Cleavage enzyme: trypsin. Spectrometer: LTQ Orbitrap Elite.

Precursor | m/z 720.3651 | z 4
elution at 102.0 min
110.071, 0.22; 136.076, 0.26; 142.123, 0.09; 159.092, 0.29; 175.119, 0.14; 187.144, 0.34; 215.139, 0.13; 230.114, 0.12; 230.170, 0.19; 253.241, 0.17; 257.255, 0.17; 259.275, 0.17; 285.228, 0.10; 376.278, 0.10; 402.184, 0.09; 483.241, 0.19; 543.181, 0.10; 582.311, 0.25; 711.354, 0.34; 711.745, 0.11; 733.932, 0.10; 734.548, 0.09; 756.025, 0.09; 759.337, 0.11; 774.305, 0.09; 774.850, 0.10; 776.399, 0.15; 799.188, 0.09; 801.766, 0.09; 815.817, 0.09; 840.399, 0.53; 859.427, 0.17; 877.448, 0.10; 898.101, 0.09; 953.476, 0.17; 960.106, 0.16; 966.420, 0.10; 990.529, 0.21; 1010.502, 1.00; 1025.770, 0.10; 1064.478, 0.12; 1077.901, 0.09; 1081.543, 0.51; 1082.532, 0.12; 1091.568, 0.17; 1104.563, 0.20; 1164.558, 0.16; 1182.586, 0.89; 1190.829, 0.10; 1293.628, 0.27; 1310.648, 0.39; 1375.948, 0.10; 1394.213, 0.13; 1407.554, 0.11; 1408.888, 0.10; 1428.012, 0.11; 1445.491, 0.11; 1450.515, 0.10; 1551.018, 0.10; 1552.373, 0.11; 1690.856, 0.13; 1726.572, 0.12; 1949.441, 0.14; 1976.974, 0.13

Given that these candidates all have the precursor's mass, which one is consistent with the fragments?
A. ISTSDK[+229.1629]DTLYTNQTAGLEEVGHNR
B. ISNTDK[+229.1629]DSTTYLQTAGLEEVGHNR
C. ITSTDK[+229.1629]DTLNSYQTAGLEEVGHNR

C, sequence ITSTDK[+229.1629]DTLNSYQTAGLEEVGHNR. Matched fragment ions of the b and y series: 10 for A, 10 for B and 13 for C.

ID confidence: 99%
Matched peaks: {"110.07": "imm H", "136.08": "imm Y", "175.12": "y1", "187.14": "a2", "215.14": "b2", "230.11": "int. QT", "230.17": "cleaved tag", "483.24": "y4", "582.31": "y5", "711.35": "y6", "840.40": "y7", "953.48": "y8", "990.53": "b7", "1010.50": "y9", "1081.54": "y10", "1091.57": "b8", "1182.59": "y11", "1293.63": "y12-NH3", "1310.65": "y12"}